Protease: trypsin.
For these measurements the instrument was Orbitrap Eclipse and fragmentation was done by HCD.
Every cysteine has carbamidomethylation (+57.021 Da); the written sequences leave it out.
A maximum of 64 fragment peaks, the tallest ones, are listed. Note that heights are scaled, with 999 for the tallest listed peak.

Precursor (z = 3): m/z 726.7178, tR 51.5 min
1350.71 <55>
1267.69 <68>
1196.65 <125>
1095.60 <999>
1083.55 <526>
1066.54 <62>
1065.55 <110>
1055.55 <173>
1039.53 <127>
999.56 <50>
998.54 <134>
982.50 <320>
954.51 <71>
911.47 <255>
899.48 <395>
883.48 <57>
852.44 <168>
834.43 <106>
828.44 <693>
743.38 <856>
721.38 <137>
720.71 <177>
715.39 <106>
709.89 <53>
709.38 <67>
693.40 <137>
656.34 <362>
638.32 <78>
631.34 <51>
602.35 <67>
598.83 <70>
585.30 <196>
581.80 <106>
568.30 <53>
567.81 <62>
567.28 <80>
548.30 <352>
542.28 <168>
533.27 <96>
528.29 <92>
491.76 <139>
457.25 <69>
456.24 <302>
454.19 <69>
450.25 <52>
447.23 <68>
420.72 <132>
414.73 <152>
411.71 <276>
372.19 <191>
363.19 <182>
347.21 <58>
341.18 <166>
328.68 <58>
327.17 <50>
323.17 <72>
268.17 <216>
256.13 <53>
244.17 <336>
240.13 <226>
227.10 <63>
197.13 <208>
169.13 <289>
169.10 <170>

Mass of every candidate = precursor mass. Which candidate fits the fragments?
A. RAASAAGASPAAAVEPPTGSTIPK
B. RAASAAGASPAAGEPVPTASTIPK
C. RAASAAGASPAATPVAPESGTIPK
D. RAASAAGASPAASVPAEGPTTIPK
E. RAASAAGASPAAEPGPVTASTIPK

Answer: C
Per candidate, the matched b and y ions number 17 for A, 17 for B, 27 for C, 16 for D and 16 for E.

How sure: high
Peak assignments:
m/z 244.17: y_2
m/z 602.35: y_6
m/z 828.44: y_8
m/z 414.73: y_8++
m/z 899.48: y_9
m/z 450.25: y_9++
m/z 998.54: y_10
m/z 1095.60: y_11
m/z 548.30: y_11++
m/z 1196.65: y_12
m/z 598.83: y_12++
m/z 1267.69: y_13
m/z 457.25: b_5
m/z 528.29: b_6
m/z 585.30: b_7
m/z 656.34: b_8
m/z 328.68: b_8++
m/z 743.38: b_9
m/z 372.19: b_9++
m/z 420.72: b_10++
m/z 911.47: b_11
m/z 456.24: b_11++
m/z 982.50: b_12
m/z 491.76: b_12++
m/z 1083.55: b_13
m/z 542.28: b_13++
m/z 1350.71: b_16
m/z 709.38: y_15-H2O++
m/z 709.89: y_15-NH3++
m/z 852.44: y_19-H2O++
m/z 363.19: b_9-H2O++
m/z 411.71: b_10-H2O++
m/z 447.23: b_11-H2O++
m/z 1065.55: b_13-H2O
m/z 1066.54: b_13-NH3
m/z 533.27: b_13-H2O++
m/z 581.80: b_14-H2O++
m/z 631.34: b_15-H2O++
m/z 715.39: b_17-H2O++
m/z 883.48: a_11
m/z 954.51: a_12
m/z 1055.55: a_13
m/z 720.71: p-H2O+++
m/z 169.10: internal PA
m/z 169.13: internal PV-CO
m/z 197.13: internal PV
m/z 227.10: internal PE
m/z 240.13: internal PAA
m/z 256.13: internal ASP
m/z 268.17: internal PVA
m/z 327.17: internal ASPA
m/z 341.18: internal PAAT